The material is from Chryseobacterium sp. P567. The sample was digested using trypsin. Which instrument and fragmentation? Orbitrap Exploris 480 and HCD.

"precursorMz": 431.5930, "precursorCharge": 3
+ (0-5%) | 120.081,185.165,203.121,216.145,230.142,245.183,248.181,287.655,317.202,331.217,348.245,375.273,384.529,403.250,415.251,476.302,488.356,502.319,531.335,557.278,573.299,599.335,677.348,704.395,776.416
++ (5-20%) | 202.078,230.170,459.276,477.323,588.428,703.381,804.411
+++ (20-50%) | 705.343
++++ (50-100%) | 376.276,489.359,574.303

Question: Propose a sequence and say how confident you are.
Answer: [+229.1629]-TQDMVLK[+229.1629]
Confidence: confident, 99%

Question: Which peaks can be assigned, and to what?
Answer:
574.303 → b3
489.359 → y2
376.276 → y1
705.343 → b4
230.170 → intact tag
588.428 → y3
459.276 → b2
804.411 → b5
677.348 → a4
331.217 → b1
776.416 → a5
245.183 → y2^2
557.278 → b3-NH3